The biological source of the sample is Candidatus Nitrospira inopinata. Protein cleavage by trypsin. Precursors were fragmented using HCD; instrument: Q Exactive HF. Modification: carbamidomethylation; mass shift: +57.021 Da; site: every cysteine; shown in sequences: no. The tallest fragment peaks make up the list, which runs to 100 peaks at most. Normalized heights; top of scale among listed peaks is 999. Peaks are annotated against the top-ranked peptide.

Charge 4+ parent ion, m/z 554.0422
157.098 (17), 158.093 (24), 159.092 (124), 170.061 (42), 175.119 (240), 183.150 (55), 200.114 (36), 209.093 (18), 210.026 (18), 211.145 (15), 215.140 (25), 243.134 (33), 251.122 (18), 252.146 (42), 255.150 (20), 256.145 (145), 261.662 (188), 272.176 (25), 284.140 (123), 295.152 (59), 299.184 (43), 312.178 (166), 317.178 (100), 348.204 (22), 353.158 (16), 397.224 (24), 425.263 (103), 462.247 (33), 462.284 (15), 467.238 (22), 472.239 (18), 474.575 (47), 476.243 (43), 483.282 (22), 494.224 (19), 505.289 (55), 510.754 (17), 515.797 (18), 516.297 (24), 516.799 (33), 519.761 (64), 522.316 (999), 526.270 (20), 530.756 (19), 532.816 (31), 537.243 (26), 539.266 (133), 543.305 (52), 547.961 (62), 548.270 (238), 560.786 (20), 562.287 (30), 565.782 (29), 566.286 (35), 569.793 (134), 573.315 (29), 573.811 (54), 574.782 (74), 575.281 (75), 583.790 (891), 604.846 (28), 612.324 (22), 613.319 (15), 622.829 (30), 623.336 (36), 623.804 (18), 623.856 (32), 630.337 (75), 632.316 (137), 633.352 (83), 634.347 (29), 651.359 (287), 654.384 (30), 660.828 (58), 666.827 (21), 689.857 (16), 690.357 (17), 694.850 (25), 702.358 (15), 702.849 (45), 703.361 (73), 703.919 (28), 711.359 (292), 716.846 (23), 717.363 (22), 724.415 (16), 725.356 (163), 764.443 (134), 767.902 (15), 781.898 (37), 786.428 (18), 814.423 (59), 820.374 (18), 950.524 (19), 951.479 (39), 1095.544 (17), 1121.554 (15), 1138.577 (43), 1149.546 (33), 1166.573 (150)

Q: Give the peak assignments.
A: y(1) +R 175.119, y(2) +H 312.178, y(3) +I 425.263, y(4) +P 522.316, y(4)^2 261.662, y(5) +E 651.359, y(6) +L 764.443, y(7) +W 950.524, b(1) +[+43.0058]-R 200.114, b(2) +V 299.184, b(4) +PF 543.305, b(5) +S 630.337, b(7) +PS 814.423, b(8) +H 951.479, b(8)^2 476.243, b(9)^2 +S 519.761, b(10) +G 1095.544, b(10)^2 548.270, b(11) +A 1166.573, b(11)^2 583.790, b(12)^2 +P 632.316, b(13)^2 +W 725.356, b(14)^2 +L 781.898, y(1)-17 158.093, y(2)-17 295.152, y(4)-17 505.289, y(5)-18 633.352, y(5)-18^2 317.178, y(11)-18^2 622.829, b(5)-18 612.324, b(9)-18^2 510.754, b(10)-18^2 539.266, b(11)-17 1149.546, b(11)-18^2 574.782, b(11)-17^2 575.281, b(12)-17^2 623.804, b(13)-17^2 716.846, a(7) 786.428, a(11) 1138.577, int PI-28 183.150, int PI 211.145, int LE-28 215.140, int LE 243.134, int PW-28 256.145, int PW 284.140, int PIH 348.204, int HSGA 353.158, int PWL 397.224, int PWLE 526.270, int PSHSGA 537.243, imm W 159.092, y(11)-18^2+i 623.336

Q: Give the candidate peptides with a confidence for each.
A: [+43.0058]-RVPFSPSHSGAPWLEPIHR (0.90)

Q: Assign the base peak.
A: The ion observed at m/z 522.316 is y(4). It represents the last 4 residues (PIHR), charge 1+.